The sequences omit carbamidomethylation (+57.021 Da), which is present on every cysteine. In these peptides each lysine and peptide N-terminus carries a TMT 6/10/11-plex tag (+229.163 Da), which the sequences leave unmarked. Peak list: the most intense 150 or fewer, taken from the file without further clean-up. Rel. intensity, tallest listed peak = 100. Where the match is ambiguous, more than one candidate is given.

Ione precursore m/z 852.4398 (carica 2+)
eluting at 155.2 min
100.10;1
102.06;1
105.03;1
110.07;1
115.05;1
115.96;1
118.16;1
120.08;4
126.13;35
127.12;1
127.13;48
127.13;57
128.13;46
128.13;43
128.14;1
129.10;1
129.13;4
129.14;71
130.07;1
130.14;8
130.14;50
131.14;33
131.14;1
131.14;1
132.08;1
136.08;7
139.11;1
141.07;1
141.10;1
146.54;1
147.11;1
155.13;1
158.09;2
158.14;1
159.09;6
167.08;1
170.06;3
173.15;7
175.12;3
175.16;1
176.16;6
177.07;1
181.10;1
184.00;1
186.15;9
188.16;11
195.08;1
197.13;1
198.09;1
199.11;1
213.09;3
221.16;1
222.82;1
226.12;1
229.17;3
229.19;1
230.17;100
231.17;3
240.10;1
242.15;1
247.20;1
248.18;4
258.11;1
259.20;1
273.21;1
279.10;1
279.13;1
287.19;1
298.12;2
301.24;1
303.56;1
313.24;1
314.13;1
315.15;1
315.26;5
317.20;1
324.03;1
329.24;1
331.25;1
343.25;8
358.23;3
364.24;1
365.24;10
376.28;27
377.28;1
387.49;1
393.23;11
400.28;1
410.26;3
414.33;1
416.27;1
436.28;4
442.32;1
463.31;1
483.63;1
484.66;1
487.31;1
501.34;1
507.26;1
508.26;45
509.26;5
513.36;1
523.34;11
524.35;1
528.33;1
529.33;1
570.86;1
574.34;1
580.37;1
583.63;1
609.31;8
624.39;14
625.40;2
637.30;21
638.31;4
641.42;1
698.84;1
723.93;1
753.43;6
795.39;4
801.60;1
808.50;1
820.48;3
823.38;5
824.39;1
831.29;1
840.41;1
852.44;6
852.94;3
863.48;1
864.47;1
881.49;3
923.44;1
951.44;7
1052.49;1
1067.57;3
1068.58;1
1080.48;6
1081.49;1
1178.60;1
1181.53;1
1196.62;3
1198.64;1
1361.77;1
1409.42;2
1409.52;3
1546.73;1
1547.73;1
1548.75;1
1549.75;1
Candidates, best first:
1) YDEWQETFK (confidence 99%)
Modifications: only the fixed ones | Calculated monoisotopic mass: 1702.8608 Da | Error: +2.5 ppm | Matched intensity: 83% | Protein: Transketolase (EMIHUDRAFT_437959, R1DMT8) | Species: Emiliania huxleyi | Residues the ladder does not order: none
Matched peaks: 230.17 = tag ion, 129.14 = reporter, 127.13 = reporter, 130.14 = reporter, 127.13 = reporter, 128.13 = reporter, 508.26 = b2, 128.13 = reporter, 126.13 = reporter, 131.14 = reporter, 376.28 = y1, 637.30 = b3, 624.39 = y3, 393.23 = b1, 523.34 = y2, 365.24 = a1, 609.31 = a3, 130.14 = reporter, 951.44 = b5, 136.08 = imm Y, 1080.48 = b6, 753.43 = y4, 852.44 = parent²⁺, 159.09 = imm W, 509.26 = b2 isotope, 823.38 = b4, 129.13 = reporter, 795.39 = a4, 120.08 = imm F, 638.31 = b3 isotope, 852.94 = parent²⁺ isotope, 1067.57 = y6, 1196.62 = y7, 881.49 = y5, 231.17 = tag ion isotope, 625.40 = y3 isotope, 240.10 = int(QE-H2O), 127.12 = reporter, 377.28 = y1 isotope, 1068.58 = y6 isotope, 923.44 = a5, 1181.53 = b7, 315.15 = int(WQ), 1081.49 = b6 isotope, 1178.60 = y7-H2O, 1052.49 = a6, 864.47 = y5-NH3, 824.39 = b4 isotope, 863.48 = y5-H2O, 258.11 = int(QE), 524.35 = y2 isotope, 102.06 = imm E, 128.14 = reporter, 131.14 = reporter, 131.14 = reporter

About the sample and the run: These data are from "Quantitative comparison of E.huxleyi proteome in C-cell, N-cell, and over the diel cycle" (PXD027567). Organism: Emiliania huxleyi. Digest: trypsin. Fragment spectra were generated by HCD and measured on Q Exactive HF.